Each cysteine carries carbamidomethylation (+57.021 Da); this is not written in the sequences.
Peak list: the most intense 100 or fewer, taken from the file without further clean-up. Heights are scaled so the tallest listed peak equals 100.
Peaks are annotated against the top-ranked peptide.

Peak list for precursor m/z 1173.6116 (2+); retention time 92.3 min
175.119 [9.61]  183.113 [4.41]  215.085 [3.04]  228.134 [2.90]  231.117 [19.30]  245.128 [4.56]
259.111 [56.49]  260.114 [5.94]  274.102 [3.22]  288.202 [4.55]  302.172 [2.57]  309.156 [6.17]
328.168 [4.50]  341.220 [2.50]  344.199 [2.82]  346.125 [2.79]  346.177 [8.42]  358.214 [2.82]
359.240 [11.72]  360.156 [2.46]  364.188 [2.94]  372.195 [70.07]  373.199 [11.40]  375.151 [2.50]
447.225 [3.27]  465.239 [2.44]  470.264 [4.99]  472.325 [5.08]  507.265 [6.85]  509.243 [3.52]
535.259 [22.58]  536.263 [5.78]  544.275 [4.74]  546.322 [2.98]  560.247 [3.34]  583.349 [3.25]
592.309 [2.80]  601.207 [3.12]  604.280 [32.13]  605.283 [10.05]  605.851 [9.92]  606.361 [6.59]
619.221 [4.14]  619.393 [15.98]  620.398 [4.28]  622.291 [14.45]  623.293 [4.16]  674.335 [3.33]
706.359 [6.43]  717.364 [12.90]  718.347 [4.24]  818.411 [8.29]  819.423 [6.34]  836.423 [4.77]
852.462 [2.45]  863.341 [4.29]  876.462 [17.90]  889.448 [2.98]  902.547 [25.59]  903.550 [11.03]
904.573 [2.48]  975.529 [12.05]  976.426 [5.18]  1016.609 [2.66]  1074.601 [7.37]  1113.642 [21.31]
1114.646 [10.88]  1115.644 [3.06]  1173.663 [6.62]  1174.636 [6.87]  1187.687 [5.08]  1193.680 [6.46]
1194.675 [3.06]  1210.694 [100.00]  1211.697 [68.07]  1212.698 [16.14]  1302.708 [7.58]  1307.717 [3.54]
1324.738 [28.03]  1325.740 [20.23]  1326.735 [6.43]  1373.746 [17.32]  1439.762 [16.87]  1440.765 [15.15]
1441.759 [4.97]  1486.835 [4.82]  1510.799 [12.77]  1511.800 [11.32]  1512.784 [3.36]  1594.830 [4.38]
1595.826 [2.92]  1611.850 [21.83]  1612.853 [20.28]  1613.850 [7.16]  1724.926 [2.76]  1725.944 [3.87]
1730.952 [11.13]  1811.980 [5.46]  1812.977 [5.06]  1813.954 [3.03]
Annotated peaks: 175.12 is y1+, 231.12 is a2+, 259.11 is b2+, 260.11 is b2+ 13C, 288.20 is y2+, 302.17 is int(SIT), 309.16 is int(NPP), 344.20 is a3+, 346.18 is int(LYS-H2O), 359.24 is y3+, 364.19 is int(LYS), 372.20 is b3+, 373.20 is b3+ 13C, 472.33 is y4+, 507.27 is a4+, 535.26 is b4+, 536.26 is b4+ 13C, 592.31 is int(PPNPSV), 604.28 is b5-H2O+, 605.28 is b5-H2O+ 13C, 605.85 is y11++, 619.39 is y5+, 620.40 is y5+ 13C, 622.29 is b5+, 623.29 is b5+ 13C, 717.36 is b6-H2O+, 818.41 is b7-H2O+, 836.42 is b7+, 889.45 is b8-H2O+, 902.55 is y8+, 903.55 is y8+ 13C, 1113.64 is y10+, 1114.65 is y10+ 13C, 1115.64 is y10+ 13C2, 1210.69 is y11+, 1211.70 is y11+ 13C, 1212.70 is y11+ 13C2, 1307.72 is y12-NH3+, 1324.74 is y12+, 1325.74 is y12+ 13C, 1326.74 is y12+ 13C2, 1439.76 is y13+, 1440.77 is y13+ 13C, 1441.76 is y13+ 13C2, 1510.80 is y14+, 1511.80 is y14+ 13C, 1594.83 is y15-NH3+, 1595.83 is y15-NH3+ 13C, 1611.85 is y15+, 1612.85 is y15+ 13C, 1613.85 is y15+ 13C2, 1724.93 is y16+, 1725.94 is y16+ 13C, 1811.98 is y17+, 1812.98 is y17+ 13C
Matches: {"(+26)-TMLYSITADNPPNPSVFIALR": "85%", "something unlisted": "15%"}
PTMs: an acetaldehyde adduct on the N-terminus; Monoisotopic mass: 2345.2090 Da; Precursor error: -0.1 ppm; Explained intensity: 78%; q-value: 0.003

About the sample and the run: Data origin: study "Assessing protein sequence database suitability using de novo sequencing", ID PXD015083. Recorded for this sample: organism: Leucoraja erinacea (little skate); material: ampullae of Lorenzini hydrogel; extract: tryptic digest, MCX solid phase extraction. Proteins were cut into peptides with trypsin. The fragments were produced by HCD.